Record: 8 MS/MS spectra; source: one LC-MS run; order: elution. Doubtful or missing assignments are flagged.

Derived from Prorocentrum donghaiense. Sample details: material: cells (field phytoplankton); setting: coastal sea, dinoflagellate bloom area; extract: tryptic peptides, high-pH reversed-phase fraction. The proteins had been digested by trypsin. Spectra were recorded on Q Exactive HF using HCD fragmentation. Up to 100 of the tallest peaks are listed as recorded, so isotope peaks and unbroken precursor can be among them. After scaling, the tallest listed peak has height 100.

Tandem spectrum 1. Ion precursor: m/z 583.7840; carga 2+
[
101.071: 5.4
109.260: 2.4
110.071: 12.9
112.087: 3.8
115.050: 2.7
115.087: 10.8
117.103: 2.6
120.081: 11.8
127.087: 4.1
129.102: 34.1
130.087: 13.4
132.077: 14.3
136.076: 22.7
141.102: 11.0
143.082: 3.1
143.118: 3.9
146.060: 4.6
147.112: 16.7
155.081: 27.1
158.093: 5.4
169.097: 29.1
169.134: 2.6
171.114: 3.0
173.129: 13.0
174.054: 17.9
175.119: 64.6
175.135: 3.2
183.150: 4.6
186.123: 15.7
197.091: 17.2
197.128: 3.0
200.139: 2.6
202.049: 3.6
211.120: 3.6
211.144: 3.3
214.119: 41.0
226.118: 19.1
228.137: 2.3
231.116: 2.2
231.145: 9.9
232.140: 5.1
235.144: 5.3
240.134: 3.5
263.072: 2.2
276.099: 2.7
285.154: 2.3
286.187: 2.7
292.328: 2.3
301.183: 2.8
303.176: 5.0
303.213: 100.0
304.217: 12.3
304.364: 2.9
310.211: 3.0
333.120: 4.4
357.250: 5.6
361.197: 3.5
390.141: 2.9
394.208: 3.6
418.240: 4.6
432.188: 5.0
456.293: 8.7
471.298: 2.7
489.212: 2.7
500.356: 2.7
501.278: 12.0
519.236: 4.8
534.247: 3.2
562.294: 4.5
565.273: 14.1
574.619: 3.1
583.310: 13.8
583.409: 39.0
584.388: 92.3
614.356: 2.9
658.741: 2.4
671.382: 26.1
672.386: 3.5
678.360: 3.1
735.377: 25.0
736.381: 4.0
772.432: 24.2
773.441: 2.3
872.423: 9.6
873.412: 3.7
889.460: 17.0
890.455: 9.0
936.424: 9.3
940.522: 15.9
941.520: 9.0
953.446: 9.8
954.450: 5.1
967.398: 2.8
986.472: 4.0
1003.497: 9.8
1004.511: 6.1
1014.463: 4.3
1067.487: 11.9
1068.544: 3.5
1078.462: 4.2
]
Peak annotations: y_1 +R = 175.119; y_2 +K = 303.213; y_3 +D = 418.240; y_4 +M[Oxidation] = 565.273; y_5 +I = 678.360; y_6 +G = 735.377; y_7 +W[Dioxidation] = 953.446; y_8 +N = 1067.487; y_8++ = 534.247; b_2 +VN = 214.119; b_3 +W[Dioxidation] = 432.188; b_4 +G = 489.212; y_1-NH3 = 158.093; y_2-NH3 = 286.187; y_4-CH4SO = 501.278; y_5-CH4SO = 614.356; y_6-CH4SO = 671.382; y_7-NH3 = 936.424; y_8-CH4SO = 1003.497; b_2-NH3 = 197.091; a_2 = 186.123; internal NW[Dioxidation]G = 390.141; R-NH3 immonium = 112.087; y_2 isotope = 304.217; y_6-CH4SO isotope = 672.386; y_6 isotope = 736.381; y_7 isotope = 954.450
Sequence: VNW[Dioxidation]GIM[Oxidation]DKR
How sure: 50%
Runners-up: VNW[Dioxidation]GLM[Oxidation]DKR, 35%
Precursor neutral mass: 1165.553 Da

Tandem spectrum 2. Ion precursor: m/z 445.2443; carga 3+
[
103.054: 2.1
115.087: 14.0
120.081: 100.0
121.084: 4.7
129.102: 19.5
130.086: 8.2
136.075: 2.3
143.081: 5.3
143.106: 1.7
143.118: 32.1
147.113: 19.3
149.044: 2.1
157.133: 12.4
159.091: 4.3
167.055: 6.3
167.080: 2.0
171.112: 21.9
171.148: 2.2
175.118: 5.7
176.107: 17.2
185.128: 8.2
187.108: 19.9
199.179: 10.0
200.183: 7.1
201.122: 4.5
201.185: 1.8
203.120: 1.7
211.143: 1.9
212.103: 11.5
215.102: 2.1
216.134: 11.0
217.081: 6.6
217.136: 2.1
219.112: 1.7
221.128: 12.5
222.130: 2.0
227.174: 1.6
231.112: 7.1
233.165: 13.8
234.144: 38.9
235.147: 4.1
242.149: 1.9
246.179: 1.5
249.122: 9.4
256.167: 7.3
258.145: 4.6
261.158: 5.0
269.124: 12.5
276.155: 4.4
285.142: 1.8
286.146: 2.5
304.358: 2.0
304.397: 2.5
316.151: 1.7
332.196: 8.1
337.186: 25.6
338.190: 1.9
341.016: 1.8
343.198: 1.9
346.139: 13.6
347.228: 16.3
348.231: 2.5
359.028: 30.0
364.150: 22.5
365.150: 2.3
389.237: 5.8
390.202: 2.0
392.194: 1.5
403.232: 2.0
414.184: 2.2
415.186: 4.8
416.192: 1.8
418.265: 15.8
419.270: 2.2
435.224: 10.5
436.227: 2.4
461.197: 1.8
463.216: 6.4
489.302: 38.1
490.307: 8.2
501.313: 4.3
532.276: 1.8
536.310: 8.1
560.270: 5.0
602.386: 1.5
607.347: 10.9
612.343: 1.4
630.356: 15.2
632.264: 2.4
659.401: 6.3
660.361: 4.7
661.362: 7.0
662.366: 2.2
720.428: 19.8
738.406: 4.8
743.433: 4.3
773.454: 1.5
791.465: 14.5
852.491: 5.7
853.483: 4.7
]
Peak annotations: y_1 +K = 147.113; y_2 +S = 234.144; y_3 +L = 347.228; y_4 +A = 418.265; y_5 +A = 489.302; y_6 +L = 602.386; y_7 +G = 659.401; y_8 +N = 773.454; b_4 = 463.216; b_5 +P = 560.270; y_1-H2O = 129.102; y_1-NH3 = 130.086; y_2-H2O = 216.134; y_4-NH3++ = 201.122; y_9-H2O = 852.491; y_9-NH3 = 853.483; a_4 = 435.224; a_5 = 532.276; internal GLA = 242.149; internal LAA = 256.167; internal PNG = 269.124; internal AALS = 343.198; Y immonium = 136.075; y_2-H2O isotope = 217.136; y_2 isotope = 235.147; y_3 isotope = 348.231; y_4 isotope = 419.270; a_4 isotope = 436.227; y_5 isotope = 490.307
Sequence: YADIPNGLAALSK with an M+1 precursor
How sure: 50%
Runners-up: YADIPNGLAAISK with an M+1 precursor, 50%
Precursor neutral mass: 1332.711 Da (M+1 peak)

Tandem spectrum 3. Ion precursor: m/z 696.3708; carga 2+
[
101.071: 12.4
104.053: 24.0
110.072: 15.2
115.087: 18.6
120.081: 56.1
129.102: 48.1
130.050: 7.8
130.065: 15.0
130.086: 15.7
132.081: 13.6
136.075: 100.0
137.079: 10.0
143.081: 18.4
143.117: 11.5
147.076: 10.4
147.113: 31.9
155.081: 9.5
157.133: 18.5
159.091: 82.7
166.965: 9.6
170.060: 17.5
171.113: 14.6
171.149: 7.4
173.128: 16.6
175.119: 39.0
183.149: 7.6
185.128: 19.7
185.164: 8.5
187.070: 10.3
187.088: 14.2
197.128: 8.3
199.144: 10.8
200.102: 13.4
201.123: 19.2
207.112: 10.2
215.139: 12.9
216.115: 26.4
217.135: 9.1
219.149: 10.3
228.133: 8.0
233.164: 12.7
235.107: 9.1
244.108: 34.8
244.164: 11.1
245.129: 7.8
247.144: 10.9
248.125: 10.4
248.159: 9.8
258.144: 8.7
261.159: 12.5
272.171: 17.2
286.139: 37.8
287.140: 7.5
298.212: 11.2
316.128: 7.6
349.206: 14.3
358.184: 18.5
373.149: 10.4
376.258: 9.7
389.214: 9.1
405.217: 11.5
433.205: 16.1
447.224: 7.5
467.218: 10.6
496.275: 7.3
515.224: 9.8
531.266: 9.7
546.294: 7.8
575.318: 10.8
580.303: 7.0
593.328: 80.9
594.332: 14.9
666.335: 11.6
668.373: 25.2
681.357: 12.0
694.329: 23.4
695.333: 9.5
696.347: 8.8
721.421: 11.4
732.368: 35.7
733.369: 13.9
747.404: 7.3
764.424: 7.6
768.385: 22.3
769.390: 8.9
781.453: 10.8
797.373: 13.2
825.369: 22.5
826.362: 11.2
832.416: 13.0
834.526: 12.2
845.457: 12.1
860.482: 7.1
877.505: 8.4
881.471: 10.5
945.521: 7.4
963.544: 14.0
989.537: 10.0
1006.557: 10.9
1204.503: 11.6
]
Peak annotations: y_1 +K = 147.113; y_4 +GNA = 389.214; y_7 +PM[Oxidation]V = 732.368; y_8 +I = 845.457; b_2 +AD = 187.070; b_3 +V = 286.139; b_4 +F = 433.205; b_5 +I = 546.294; y_1-H2O = 129.102; y_1-NH3 = 130.086; y_2-NH3 = 201.123; y_7-CH4SO = 668.373; y_8-CH4SO = 781.453; a_3 = 258.144; M immonium = 104.053; F immonium = 120.081; b_3 isotope = 287.140; y_7 isotope = 733.369
Sequence: ADVFIIPM[Oxidation]VGNAK with an M+1 precursor
How sure: 85%
Runners-up: n/a
Precursor neutral mass: 1390.727 Da (M+1 peak)
Order not shown by the fragments: A1-D2, P7-V9, G10-A12

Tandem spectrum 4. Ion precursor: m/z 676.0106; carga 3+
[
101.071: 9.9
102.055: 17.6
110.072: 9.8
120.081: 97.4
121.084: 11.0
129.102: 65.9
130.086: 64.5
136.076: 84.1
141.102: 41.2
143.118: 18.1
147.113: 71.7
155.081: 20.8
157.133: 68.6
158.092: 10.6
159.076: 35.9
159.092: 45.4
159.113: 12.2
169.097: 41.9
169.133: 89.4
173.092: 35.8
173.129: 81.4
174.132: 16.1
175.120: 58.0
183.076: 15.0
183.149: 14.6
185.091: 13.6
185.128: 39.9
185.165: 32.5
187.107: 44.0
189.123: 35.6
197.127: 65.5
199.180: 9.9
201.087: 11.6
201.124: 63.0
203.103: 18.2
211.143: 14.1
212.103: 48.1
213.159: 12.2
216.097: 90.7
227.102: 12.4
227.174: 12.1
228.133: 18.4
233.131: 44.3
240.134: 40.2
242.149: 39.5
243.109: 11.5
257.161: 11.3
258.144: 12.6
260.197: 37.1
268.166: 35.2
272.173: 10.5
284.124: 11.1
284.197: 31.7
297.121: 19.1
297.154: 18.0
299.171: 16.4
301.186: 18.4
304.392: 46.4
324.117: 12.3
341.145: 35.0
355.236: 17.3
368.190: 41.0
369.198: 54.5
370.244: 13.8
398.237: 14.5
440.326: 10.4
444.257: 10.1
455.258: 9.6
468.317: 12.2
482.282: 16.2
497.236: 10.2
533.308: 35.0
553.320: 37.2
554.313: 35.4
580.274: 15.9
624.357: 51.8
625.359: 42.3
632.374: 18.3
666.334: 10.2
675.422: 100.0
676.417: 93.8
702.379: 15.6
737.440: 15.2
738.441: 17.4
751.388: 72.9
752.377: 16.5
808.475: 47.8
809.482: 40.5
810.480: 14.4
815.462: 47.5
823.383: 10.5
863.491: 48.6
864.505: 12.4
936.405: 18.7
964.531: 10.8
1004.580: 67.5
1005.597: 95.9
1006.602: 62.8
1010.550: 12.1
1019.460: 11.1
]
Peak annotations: y_1 +R = 175.120; y_3 +GH = 369.198; y_4 +L = 482.282; y_5 +A = 553.320; y_6 +A = 624.357; y_7 +L = 737.440; y_8 +A = 808.475; b_2 +TG = 159.076; b_3 +G = 216.097; y_1-NH3 = 158.092; y_4-NH3++ = 233.131; b_5-H2O = 368.190; b_6-H2O = 497.236; E immonium = 102.055; H immonium = 110.072; y_6 isotope = 625.359; y_7 isotope = 738.441; y_8 isotope = 809.482; y_8 2nd isotope = 810.480
Sequence: TGGLGEAM[Oxidation]DGLPTALAALGHR with an M+2 precursor
How sure: 85%
Runners-up: n/a
Precursor neutral mass: 2025.010 Da (M+2 peak)
Order not shown by the fragments: T1-G2, L4-T13, G19-H20

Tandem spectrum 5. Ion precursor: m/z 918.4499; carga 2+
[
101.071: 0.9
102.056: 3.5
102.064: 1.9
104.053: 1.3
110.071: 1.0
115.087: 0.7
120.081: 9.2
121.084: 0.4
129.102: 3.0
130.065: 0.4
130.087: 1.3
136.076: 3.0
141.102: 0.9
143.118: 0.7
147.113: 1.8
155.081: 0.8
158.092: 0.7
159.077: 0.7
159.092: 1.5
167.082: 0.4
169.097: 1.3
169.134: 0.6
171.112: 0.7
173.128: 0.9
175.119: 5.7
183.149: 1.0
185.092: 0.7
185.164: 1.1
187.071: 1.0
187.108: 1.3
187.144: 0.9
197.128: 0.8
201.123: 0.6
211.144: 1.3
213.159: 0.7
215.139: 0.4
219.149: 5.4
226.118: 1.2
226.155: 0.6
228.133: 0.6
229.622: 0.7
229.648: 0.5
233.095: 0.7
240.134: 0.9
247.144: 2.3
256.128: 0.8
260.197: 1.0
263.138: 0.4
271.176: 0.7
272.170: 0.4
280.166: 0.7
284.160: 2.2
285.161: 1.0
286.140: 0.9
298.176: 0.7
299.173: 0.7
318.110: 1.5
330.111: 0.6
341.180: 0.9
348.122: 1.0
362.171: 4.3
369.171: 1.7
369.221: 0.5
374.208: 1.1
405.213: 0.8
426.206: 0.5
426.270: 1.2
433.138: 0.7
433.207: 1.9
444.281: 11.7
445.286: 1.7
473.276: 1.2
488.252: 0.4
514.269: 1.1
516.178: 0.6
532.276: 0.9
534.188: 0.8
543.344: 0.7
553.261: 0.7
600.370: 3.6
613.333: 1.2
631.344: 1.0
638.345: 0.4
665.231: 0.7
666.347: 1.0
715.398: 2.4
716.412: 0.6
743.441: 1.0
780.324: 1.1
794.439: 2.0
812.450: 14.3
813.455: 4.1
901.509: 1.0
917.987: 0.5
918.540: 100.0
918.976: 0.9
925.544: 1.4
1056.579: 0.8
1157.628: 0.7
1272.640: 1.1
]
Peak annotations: y_1 +K = 147.113; y_2 +L = 260.197; y_4 +PS = 444.281; y_5 +V = 543.344; y_6 +G = 600.370; y_7 +N[Deamidated] = 715.398; y_8 +P = 812.450; y_10 +MI = 1056.579; y_11 +T = 1157.628; y_12 +D = 1272.640; b_2 +FV = 247.144; b_3 +D = 362.171; b_4 +A = 433.207; b_7 +MDT = 780.324; y_1-H2O = 129.102; y_1-NH3 = 130.087; y_4-H2O = 426.270; y_8-H2O = 794.439; a_2 = 219.149; a_4 = 405.213; internal DA-CO = 159.077; internal PS-H2O = 167.082; internal VP-CO = 169.134; internal SL-CO = 173.128; internal IP-CO = 183.149; internal PS = 185.092; internal DA = 187.071; internal VP = 197.128; internal SL = 201.123; internal IP = 211.144; internal TM = 233.095; internal PSL-H2O = 280.166; internal VPS = 284.160; internal VDA = 286.140; internal PSL = 298.176; internal DAM = 318.110; internal MDT-H2O = 330.111; internal GVPS = 341.180; internal MDT = 348.122; internal DAMD = 433.138; internal PN[Deamidated]GVPS = 553.261; M immonium = 104.053; F immonium = 120.081; F immonium isotope = 121.084; internal VPS isotope = 285.161; y_4 isotope = 445.286; y_8 isotope = 813.455
Sequence: FVDAMDTMIPN[Deamidated]GVPSLK
How sure: 99%
Runners-up: n/a
Precursor neutral mass: 1834.885 Da
Order not shown by the fragments: F1-V2, M8-I9, P14-S15

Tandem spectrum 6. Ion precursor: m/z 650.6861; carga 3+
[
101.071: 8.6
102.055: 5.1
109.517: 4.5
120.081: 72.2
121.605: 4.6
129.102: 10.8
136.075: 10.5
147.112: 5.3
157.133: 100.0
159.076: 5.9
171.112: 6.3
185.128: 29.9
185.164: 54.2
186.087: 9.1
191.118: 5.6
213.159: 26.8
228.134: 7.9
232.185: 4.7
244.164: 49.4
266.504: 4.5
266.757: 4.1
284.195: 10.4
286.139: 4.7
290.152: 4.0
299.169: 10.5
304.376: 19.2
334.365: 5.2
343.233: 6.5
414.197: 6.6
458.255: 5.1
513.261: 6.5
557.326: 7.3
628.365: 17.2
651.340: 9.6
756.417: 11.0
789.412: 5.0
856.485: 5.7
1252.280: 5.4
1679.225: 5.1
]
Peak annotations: y_1 +K = 147.112; y_2 +P = 244.164; y_3 +V = 343.233; y_4 +D = 458.255; y_5 +V = 557.326; y_6 +A = 628.365; y_7 +Q = 756.417; b_2 +VI = 213.159; b_3 +A = 284.195; b_8 = 789.412; y_1-H2O = 129.102; a_2 = 185.164; internal IA-CO = 157.133; internal SA = 159.076; internal AV = 171.112; internal IA = 185.128; internal VQ = 228.134; internal AVD = 286.139; internal AVQ = 299.169; internal QAVD = 414.197; Q immonium = 101.071; E immonium = 102.055; F immonium = 120.081
Sequence: VIAFATEGFSAVQAVDVPK with an M+1 precursor
How sure: 99%
Runners-up: n/a
Precursor neutral mass: 1949.036 Da (M+1 peak)
Order not shown by the fragments: V1-I2, F4-G8, F9-V12

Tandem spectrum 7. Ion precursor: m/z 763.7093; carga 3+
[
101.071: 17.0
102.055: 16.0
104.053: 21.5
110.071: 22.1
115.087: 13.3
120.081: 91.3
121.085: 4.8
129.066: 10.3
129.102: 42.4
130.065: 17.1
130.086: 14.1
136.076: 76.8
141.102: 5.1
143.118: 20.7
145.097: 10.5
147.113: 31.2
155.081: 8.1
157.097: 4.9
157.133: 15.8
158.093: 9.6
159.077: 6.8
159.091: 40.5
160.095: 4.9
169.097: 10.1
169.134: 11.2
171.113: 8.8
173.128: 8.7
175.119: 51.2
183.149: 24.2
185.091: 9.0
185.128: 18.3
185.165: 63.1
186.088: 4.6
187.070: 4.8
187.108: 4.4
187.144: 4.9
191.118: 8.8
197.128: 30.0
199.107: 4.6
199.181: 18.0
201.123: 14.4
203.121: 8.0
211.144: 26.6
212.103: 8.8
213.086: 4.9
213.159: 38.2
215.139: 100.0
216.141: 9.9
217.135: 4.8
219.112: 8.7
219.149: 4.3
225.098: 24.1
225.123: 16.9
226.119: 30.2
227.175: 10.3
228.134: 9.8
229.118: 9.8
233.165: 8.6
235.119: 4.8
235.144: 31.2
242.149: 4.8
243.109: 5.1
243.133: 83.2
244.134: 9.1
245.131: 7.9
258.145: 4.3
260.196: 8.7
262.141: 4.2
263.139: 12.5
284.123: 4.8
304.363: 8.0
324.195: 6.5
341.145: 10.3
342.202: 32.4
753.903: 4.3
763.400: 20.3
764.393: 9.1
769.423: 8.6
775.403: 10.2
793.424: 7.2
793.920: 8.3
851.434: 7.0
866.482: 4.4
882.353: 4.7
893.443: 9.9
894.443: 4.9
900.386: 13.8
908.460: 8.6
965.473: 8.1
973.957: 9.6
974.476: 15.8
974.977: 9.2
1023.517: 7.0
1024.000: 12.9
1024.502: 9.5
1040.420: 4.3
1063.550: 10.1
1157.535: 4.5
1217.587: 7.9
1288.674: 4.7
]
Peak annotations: y_1 +R = 175.119; y_6 = 775.403; y_14++ = 908.460; y_15++ +M = 973.957; y_16++ +V = 1023.517; b_2 +EL = 243.133; b_3 +V = 342.202; y_1-NH3 = 158.093; b_2-H2O = 225.123; b_3-H2O = 324.195; a_1 = 102.055; a_2 = 215.139; M immonium = 104.053; F immonium = 120.081; F immonium isotope = 121.085; a_2 isotope = 216.141; b_2 isotope = 244.134
Sequence: ELVMEDMKSFFRPEFINR with an M+1 precursor
How sure: 20%
Runners-up: EIVMEDMKSFFRPEFINR with an M+1 precursor, 15%
Precursor neutral mass: 2288.106 Da (M+1 peak)

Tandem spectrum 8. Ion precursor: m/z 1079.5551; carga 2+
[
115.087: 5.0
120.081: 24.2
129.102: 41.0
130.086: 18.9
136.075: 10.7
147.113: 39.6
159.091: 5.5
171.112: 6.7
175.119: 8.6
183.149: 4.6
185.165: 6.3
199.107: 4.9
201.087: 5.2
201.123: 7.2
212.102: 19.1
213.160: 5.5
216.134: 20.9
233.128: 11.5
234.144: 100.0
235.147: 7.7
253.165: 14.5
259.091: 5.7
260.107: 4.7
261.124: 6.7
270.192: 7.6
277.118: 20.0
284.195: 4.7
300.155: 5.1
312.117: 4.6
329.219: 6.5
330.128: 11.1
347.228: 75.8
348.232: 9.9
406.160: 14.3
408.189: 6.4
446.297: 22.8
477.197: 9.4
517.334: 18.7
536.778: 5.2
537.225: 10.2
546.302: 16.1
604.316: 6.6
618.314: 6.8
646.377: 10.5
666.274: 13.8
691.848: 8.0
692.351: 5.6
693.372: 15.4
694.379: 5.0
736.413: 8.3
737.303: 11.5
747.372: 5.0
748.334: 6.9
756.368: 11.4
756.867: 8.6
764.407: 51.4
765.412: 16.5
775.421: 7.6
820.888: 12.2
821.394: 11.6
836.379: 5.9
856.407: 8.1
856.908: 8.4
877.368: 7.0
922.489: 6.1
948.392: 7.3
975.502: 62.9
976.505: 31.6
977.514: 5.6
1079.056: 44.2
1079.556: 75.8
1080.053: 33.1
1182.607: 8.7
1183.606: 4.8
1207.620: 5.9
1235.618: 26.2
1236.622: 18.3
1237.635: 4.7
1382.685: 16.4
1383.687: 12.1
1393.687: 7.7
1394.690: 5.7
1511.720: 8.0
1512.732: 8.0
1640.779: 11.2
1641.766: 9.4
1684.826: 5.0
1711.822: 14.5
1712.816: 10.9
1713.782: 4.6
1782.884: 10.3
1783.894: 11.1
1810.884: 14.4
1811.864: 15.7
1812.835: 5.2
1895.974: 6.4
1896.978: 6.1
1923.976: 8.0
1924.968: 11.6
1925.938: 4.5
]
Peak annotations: y_1 +K = 147.113; y_2 +S = 234.144; y_3 +L = 347.228; y_4 +V = 446.297; y_5 +A = 517.334; y_6 +E = 646.377; y_7 +E = 775.421; y_8 +F = 922.489; y_10 +PY = 1182.607; y_12 +PN = 1393.687; b_2 +LR = 270.192; b_4 +FE = 546.302; b_5 +F = 693.372; b_6 +A = 764.407; b_8 +PN = 975.502; b_9++ +P = 536.778; b_10 +Y = 1235.618; b_10++ = 618.314; b_11 +F = 1382.685; b_11++ = 691.848; b_12 +E = 1511.720; b_12++ = 756.368; b_13 +E = 1640.779; b_13++ = 820.888; b_14 +A = 1711.822; b_14++ = 856.407; b_15 +V = 1810.884; b_16 +L = 1923.976; y_1-H2O = 129.102; y_1-NH3 = 130.086; y_2-H2O = 216.134; y_3-H2O = 329.219; b_2-NH3 = 253.165; a_6 = 736.413; a_10 = 1207.620; a_15 = 1782.884; a_16 = 1895.974; parent++ = 1079.056; internal AV = 171.112; internal VL-CO = 185.165; internal EA = 201.087; internal LS = 201.123; internal PN = 212.102; internal VL = 213.160; internal PY-CO = 233.128; internal EE = 259.091; internal PY = 261.124; internal FE = 277.118; internal AVL = 284.195; internal EAV = 300.155; internal EEA-H2O = 312.117; internal EEA = 330.128; internal FEE = 406.160; internal PYF = 408.189; internal FEEA = 477.197; internal PYFEE = 666.274; internal PNPYFE = 748.334; F immonium = 120.081; Y immonium = 136.075; y_2 isotope = 235.147; y_3 isotope = 348.232; b_11++ isotope = 692.351; b_5 isotope = 694.379; b_12++ isotope = 756.867; b_6 isotope = 765.412; b_13++ isotope = 821.394; b_14++ isotope = 856.908; b_8 isotope = 976.505; b_8 2nd isotope = 977.514; parent++ isotope = 1079.556; parent++ 2nd isotope = 1080.053; y_10 isotope = 1183.606; b_10 isotope = 1236.622; b_10 2nd isotope = 1237.635; b_11 isotope = 1383.687; y_12 isotope = 1394.690; b_12 isotope = 1512.732; b_14 isotope = 1712.816; a_15 isotope = 1783.894; a_16 isotope = 1896.978; b_16 isotope = 1924.968
Sequence: LRFEFAPNPYFEEAVLSK with an M+1 precursor
How sure: 99%
Runners-up: n/a
Precursor neutral mass: 2157.096 Da (M+1 peak)
Order not shown by the fragments: L1-R2, F3-E4, P7-N8